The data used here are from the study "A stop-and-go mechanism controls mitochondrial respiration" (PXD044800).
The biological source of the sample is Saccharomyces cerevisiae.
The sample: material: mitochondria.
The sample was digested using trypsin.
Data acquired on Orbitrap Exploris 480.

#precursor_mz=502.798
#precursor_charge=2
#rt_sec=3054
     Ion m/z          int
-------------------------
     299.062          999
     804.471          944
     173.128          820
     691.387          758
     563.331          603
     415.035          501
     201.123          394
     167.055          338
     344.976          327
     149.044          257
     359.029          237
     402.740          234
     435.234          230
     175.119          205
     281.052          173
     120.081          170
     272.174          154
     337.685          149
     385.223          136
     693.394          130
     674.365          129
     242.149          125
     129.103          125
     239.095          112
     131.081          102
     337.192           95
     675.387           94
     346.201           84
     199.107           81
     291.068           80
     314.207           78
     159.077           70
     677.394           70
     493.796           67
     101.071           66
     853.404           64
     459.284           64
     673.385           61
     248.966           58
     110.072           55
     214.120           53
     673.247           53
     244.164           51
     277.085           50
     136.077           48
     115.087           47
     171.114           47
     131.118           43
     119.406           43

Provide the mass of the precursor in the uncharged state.
First m/z − 1.00728, then × 2: 1003.581 Da.

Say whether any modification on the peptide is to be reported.
No, none to report.

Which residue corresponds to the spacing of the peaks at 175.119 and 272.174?
Observed difference: 97.055. Matching residue: proline (P). Residue mass: 97.053.

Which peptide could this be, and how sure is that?
SIIQKYPR
Certainty: near certain, 99%

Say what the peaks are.
y1+ +R 175.119, y2+ +P 272.174, y3+ +Y 435.234, y4+ +K 563.331, y5+ +Q 691.387, y5++ 346.201, y6+ +I 804.471, y6++ 402.740, y7++ +I 459.284, b2+ +SI 201.123, b3+ +I 314.207, y5-NH3+ 674.365, y5-NH3++ 337.685, a2+ 173.128, p-H2O++ 493.796, int IQ 242.149, Q immonium 101.071, Y immonium 136.077

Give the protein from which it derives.
Large ribosomal subunit protein mL44 (MRPL3, P36516), residues 170 to 177.

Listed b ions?
b2 and b3.

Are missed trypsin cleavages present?
Missed cleavage count: 1; located after K5.